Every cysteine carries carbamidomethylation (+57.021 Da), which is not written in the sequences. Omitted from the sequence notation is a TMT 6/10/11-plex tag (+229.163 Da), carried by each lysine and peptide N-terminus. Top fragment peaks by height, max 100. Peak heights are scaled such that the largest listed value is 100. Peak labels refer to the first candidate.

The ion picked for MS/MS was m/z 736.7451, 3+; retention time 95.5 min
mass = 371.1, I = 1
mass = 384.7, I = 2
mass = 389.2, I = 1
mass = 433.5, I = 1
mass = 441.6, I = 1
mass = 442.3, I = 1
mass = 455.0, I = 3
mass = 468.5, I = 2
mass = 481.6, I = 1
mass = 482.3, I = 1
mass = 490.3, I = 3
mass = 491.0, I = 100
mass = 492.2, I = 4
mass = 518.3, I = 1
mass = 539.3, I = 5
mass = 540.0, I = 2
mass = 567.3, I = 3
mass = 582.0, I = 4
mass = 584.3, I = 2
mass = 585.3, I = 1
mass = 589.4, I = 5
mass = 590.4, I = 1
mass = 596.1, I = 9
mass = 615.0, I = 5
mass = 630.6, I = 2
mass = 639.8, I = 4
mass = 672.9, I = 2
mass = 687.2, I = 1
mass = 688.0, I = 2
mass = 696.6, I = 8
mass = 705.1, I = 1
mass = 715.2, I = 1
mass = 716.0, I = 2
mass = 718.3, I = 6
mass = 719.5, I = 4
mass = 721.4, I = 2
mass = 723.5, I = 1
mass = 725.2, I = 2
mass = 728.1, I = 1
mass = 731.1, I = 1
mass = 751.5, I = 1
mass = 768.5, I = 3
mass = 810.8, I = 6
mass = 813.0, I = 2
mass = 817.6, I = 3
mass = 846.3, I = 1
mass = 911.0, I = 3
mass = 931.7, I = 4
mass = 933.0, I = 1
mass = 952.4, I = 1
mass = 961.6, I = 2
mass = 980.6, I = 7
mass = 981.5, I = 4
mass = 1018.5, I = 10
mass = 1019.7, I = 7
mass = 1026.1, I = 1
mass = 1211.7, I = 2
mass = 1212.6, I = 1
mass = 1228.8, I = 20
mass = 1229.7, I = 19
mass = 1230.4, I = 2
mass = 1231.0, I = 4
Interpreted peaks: b7++ at 491.0, b8++ at 539.3, b3-NH3 at 567.3, b3 at 584.3, b3 isotope at 585.3, y5 at 589.4, y5 isotope at 590.4, b9++ at 596.1, y11++ at 615.0, b11++ at 696.6, y6 at 718.3, b5 at 768.5, y7 at 817.6, y8 at 931.7, b7 at 980.6, b7 isotope at 981.5, y9 at 1018.5, y9 isotope at 1019.7, y11 at 1228.8
First choice: RVVPSPDPISNVEAETIR
Confidence: 99%
Mods: only the fixed ones; Calculated mass: 2207.2113 Da; Precursor mass error: +1.0 ppm; Matched intensity: 67%; Backbone bonds with an ion: 9 of 17; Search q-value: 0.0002; Protein match: Carbamate kinase (PAPYR_6208, A0ABQ8UFR7); Location: 167-184; Taxon: Paratrimastix pyriformis; Observed mass: 2207.213 Da

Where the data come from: Sample: Paratrimastix pyriformis. Experimental condition: material: cells; tmt channels: differential centrifugation subcellular fractions (LOPIT). Proteins were digested with trypsin. Spectra were acquired by CID fragmentation; the instrument was Orbitrap Fusion. MS2 resolution: low (0.5 m/z tolerance).